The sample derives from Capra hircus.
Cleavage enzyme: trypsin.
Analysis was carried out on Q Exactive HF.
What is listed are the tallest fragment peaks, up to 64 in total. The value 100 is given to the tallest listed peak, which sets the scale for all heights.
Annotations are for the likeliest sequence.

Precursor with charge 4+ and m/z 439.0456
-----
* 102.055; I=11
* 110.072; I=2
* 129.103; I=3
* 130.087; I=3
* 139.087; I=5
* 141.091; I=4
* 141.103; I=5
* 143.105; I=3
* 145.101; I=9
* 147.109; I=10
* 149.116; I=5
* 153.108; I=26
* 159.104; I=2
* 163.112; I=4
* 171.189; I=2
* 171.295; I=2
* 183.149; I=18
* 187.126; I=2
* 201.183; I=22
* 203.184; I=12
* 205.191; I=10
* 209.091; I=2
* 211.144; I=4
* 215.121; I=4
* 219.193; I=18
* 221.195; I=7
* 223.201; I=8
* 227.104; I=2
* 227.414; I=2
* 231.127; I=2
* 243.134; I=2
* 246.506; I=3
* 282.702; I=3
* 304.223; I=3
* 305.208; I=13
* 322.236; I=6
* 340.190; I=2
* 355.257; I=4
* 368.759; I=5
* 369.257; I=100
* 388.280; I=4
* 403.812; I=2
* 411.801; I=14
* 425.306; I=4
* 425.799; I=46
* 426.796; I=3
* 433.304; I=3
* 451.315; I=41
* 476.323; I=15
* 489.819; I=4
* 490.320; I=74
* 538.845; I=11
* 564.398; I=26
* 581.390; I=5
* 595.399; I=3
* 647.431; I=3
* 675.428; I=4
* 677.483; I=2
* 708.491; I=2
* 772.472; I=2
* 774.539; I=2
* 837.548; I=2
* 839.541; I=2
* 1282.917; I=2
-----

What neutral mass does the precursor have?
The expression (m/z − 1.00728) × 4 evaluates to 1752.153 Da.

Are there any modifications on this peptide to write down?
Yes, record an iTRAQ 8-plex tag on the N-terminus, an iTRAQ 8-plex tag on K1 and an iTRAQ 8-plex tag on K7.

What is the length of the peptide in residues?
The peptide has 7 residues.

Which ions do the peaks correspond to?
| m/z | ion |
|---|---|
| 451.315 | y1+ +K(+304.21) |
| 564.398 | y2+ +L |
| 282.702 | y2++ |
| 677.483 | y3+ +I |
| 774.539 | y4+ +P |
| 369.257 | b1++ +(+304.21)-K(+304.21) |
| 425.799 | b2++ +L |
| 490.320 | b3++ +E |
| 538.845 | b4++ +P |
| 433.304 | y1-H2O+ |
| 183.149 | internal-PI-CO |
| 211.144 | internal-PI |
| 243.134 | internal-LE |
| 102.055 | immonium E |
| 305.208 | cleaved tag |

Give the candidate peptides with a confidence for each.
(+304.21)-K(+304.21)LEPILK(+304.21)
Posterior probability: 0.99

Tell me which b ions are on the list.
b1, b2, b3 and b4.

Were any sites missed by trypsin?
The enzyme failed to cut after K1, giving a count of 1.

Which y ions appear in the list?
y1, y2, y3 and y4.